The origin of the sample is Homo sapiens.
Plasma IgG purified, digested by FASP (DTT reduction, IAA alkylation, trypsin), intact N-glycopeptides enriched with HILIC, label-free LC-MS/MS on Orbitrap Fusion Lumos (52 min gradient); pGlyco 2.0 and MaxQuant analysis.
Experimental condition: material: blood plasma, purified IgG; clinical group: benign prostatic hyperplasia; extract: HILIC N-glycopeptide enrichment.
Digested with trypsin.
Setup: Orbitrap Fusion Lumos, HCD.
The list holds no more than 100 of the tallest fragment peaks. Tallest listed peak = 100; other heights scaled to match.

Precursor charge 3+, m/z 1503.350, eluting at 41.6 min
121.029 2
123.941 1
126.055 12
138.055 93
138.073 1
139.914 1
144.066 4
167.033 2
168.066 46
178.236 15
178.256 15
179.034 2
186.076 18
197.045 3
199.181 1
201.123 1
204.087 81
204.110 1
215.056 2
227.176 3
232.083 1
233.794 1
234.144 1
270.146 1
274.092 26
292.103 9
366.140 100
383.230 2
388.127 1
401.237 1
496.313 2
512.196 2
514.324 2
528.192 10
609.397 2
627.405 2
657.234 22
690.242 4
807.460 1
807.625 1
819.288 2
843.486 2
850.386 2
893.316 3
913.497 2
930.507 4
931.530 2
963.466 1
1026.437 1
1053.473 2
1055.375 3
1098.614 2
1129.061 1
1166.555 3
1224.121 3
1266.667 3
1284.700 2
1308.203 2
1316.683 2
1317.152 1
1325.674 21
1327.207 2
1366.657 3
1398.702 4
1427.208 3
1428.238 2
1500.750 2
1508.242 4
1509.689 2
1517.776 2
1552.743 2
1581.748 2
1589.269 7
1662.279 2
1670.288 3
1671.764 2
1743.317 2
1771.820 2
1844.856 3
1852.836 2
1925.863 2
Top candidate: LLISSLSESPASVSILSQADN[Glycan:HexNAc4Hex5Fuc1NeuAc1]TSK selected as M+1
Match confidence: 0.90
Not ruled out: nothing close
Mods: an N-glycan of composition HexNAc4Hex5Fuc1NeuAc1 on N21
Formula: C183H308N32O97
Calculated monoisotopic mass: 4506.0152 Da
Share of listed intensity explained: 79%
Bonds covered: 10 of 23
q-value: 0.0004
Residues whose order the peaks leave open: I3-S5, S7-E8, P10-A11, S12-V13, S14-I15, S17-T22, S23-K24
Peak identities: HexHexNAc 366.140, HexNAc fragment 138.055, HexNAc 204.087, HexNAc-2H2O 168.066, NeuAc-H2O 274.092, HexHexNAcNeuAc 657.234, Y1^2 1325.674, HexNAc-H2O 186.076, Hex2HexNAc 528.192, NeuAc 292.103, Y4^2 1589.269, HexNAc fragment 144.066, Y3^2 1508.242, b(9) 930.507, Y1+Fuc^2 1398.702, Y5^2 1670.288, Y2^2 1427.208, b(2) 227.176, b(5)-H2O 496.313, b(5) 514.324, y(8) 850.386, HexHexNAcFuc 512.196, b(13) 1284.700, b(11) 1098.614, b(6)-H2O 609.397, y(15) 1517.776, b(6) 627.405, y(15)-NH3 1500.750, b(8) 843.486, a(2) 199.181, y(9) 963.466, int LISS 401.237, int IS 201.123, y(2) 234.144